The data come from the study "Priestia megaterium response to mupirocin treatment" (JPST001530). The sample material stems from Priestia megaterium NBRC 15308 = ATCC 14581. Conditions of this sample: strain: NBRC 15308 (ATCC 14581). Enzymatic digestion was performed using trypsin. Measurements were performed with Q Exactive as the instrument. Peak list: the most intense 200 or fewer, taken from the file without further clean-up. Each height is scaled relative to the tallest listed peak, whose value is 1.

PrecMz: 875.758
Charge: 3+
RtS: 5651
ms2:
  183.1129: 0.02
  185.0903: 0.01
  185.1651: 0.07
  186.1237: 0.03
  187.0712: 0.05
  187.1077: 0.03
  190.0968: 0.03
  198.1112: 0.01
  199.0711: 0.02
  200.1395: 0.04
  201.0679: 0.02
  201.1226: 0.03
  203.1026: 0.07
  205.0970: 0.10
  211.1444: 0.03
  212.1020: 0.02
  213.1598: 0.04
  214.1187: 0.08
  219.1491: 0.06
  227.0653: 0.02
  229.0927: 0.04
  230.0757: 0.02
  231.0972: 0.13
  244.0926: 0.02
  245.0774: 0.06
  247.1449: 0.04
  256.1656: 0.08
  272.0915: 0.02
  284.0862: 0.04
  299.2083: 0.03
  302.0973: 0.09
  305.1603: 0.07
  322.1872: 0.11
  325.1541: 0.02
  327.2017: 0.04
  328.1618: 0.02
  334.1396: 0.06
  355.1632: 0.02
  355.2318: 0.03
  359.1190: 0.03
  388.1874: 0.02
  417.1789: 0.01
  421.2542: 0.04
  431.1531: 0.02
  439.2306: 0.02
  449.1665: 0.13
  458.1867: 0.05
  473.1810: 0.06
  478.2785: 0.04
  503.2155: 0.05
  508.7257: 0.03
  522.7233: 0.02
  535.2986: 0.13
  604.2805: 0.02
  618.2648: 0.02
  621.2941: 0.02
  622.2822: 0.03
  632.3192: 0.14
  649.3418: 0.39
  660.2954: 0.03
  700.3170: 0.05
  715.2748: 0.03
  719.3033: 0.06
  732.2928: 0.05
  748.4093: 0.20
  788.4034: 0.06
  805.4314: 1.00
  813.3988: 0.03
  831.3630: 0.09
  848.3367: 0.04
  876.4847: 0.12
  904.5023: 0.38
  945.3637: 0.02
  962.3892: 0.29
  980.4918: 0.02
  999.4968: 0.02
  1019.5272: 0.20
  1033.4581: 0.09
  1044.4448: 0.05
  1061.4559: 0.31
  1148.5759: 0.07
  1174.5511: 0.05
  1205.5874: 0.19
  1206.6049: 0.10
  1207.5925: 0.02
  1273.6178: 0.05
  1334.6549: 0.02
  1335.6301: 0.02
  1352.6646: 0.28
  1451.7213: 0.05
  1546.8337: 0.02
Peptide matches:
* TEMKNDENVLVFGEDVGVNGGVFR (confidence 0.99)
Mods: none | Theoretical neutral mass: 2624.2541 Da | Intensity explained: 83% | Protein: Pyruvate dehydrogenase E1 component subunit beta (pdhB, A0A0B6ARG6) | Protein's organism: Priestia megaterium | Neutral mass: 2624.252 Da | Stretches of unproven order: T1-E2, M3-N5, F23-R24
Fragment ions:
185.1651,internal VL-CO
186.1237,internal NV-CO
187.0712,internal GE
203.1026,a2
205.0970,internal FG
213.1598,internal VL
214.1187,internal NV
219.1491,internal VF-CO
227.0653,internal DE-H2O
229.0927,internal NGG
230.0757,internal ND
231.0972,b2
244.0926,internal EN
245.0774,internal DE
247.1449,internal VF
256.1656,internal VGV
284.0862,internal GED-H2O
302.0973,internal GED
305.1603,y2-NH3
322.1872,y2
327.2017,internal NVL
328.1618,internal GVNG
334.1396,a3
359.1190,internal NDE
421.2542,y3
449.1665,internal FGED
458.1867,internal DENV
473.1810,b8-NH3++
478.2785,y4
522.7233,b9-NH3++
535.2986,y5
604.2805,b5
632.3192,y6-NH3
649.3418,y6
719.3033,b6
748.4093,y7
788.4034,y8-NH3
805.4314,y8
848.3367,b7
904.5023,y9
945.3637,b8-NH3
962.3892,b8
1019.5272,y10
1033.4581,a9
1044.4448,b9-NH3
1061.4559,b9
1148.5759,y11
1174.5511,b10
1205.5874,y12
1273.6178,b11
1334.6549,y13-H2O
1335.6301,y13-NH3
1352.6646,y13
1451.7213,y14